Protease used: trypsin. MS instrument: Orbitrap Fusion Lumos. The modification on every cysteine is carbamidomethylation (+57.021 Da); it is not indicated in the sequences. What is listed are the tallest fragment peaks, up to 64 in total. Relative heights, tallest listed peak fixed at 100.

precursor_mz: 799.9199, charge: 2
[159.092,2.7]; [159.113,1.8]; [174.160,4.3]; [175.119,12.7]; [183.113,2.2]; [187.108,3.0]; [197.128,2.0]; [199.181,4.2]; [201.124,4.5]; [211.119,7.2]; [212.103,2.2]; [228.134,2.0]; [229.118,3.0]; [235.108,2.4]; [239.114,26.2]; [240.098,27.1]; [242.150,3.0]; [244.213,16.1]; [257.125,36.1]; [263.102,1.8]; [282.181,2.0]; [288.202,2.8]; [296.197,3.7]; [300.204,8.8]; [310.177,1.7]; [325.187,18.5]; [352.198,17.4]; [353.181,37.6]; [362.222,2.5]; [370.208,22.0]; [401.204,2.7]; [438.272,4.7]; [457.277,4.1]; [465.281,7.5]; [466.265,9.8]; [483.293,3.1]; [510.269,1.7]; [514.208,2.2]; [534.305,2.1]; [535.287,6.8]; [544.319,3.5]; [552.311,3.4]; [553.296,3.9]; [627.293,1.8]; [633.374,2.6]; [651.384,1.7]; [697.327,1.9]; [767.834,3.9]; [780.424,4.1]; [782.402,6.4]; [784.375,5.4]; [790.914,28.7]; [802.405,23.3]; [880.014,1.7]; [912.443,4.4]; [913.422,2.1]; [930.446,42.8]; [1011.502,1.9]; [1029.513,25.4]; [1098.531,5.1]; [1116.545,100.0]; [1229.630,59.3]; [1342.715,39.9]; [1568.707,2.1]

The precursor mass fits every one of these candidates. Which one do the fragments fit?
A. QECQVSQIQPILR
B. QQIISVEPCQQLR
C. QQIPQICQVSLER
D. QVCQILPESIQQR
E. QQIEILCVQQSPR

B (QQIISVEPCQQLR). In terms of matched b and y ions, the counts are 2 for A, 12 for B, 5 for C, 3 for D and 5 for E.

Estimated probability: 0.99
Peaks accounted for:
- y9, 1116.545
- y10, 1229.630
- y7, 930.446
- y11, 1342.715
- b3-NH3, 353.181
- b2, 257.125
- precursor-H2O^2, 790.914
- b2-NH3, 240.098
- b2-H2O, 239.114
- y8, 1029.513
- b3, 370.208
- b3-H2O, 352.198
- y1, 175.119
- b4-NH3, 466.265
- b4-H2O, 465.281
- y6-NH3, 784.375
- y9-H2O, 1098.531
- internal IS, 201.124
- y7-H2O, 912.443
- b7-H2O, 780.424
- b5-NH3, 553.296
- y4, 544.319
- b5-H2O, 552.311
- b4, 483.293
- internal QI, 242.150
- internal SV, 187.108
- internal VE, 229.118
- y2, 288.202
- y6^2, 401.204
- internal IS-H2O, 183.113
- internal PCQQ, 514.208
- y7-NH3, 913.422
- y8-H2O, 1011.502
- internal SV-CO, 159.113
- internal PCQQL, 627.293
- b6-H2O, 651.384